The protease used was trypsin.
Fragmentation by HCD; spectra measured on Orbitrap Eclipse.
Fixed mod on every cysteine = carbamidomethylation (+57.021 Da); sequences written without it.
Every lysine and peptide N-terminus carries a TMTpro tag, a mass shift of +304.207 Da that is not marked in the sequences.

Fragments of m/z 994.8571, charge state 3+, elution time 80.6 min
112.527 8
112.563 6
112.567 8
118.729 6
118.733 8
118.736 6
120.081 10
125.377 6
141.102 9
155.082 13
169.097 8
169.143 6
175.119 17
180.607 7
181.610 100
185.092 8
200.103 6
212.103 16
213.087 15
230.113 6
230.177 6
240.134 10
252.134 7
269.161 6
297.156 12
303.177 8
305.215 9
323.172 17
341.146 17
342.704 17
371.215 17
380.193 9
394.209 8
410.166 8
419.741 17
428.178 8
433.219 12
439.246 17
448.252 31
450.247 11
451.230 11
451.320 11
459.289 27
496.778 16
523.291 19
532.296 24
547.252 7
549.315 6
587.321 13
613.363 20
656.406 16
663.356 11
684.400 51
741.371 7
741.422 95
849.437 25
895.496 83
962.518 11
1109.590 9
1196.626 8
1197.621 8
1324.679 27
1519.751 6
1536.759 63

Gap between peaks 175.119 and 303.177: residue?
The spacing comes out at 128.058. That corresponds to glutamine (Q), residue mass 128.059.

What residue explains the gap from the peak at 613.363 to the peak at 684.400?
Observed difference: 71.037. Matching residue: alanine (A). Residue mass: 71.037.

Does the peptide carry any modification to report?
The answer is no.

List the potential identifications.
PGPGAGPGPAAGAALPDQSFLWNVFQR (confidence 99%)

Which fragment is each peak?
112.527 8 ?
112.563 6 ?
112.567 8 ?
118.729 6 ?
118.733 8 ?
118.736 6 ?
120.081 10 immonium F
125.377 6 ?
141.102 9 int PA-CO
155.082 13 int GP
169.097 8 int PA
169.143 6 ?
175.119 17 y1+
180.607 7 ?
181.610 100 ?
185.092 8 int PD-CO
200.103 6 int AAG
212.103 16 int GPG
213.087 15 int PD
230.113 6 ?
230.177 6 ?
240.134 10 int PAA
252.134 7 int PGP
269.161 6 ?
297.156 12 int GPAA
303.177 8 y2+
305.215 9 whole tag
323.172 17 int PGPA
341.146 17 int PDQ
342.704 17 ?
371.215 17 ?
380.193 9 int PGAGP
394.209 8 int PGPAA
410.166 8 ?
419.741 17 ?
428.178 8 int PDQS
433.219 12 y3-NH3+
439.246 17 ?
448.252 31 ?
450.247 11 y3+
451.230 11 int PGPAAG
451.320 11 ?
459.289 27 b2+
496.778 16 ?
523.291 19 ?
532.296 24 ?
547.252 7 ?
549.315 6 y4+
587.321 13 ?
613.363 20 b4+
656.406 16 a5+
663.356 11 y5+
684.400 51 b5+
741.371 7 ?
741.422 95 b6+
849.437 25 y6+
895.496 83 b8+
962.518 11 y7+
1109.590 9 y8+
1196.626 8 y9+
1197.621 8 y9+ isotope
1324.679 27 y10+
1519.751 6 ?
1536.759 63 y12+

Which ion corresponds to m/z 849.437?
The m/z 849.437 peak is y6+, meaning the last 6 residues (WNVFQR), charge 1+.

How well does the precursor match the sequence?
The computed m/z is 994.8564; the error is therefore +0.7 ppm.

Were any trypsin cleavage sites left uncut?
No missed cleavages.

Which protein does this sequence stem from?
Programmed cell death protein 6 (PDCD6, O75340), residues 8 to 34.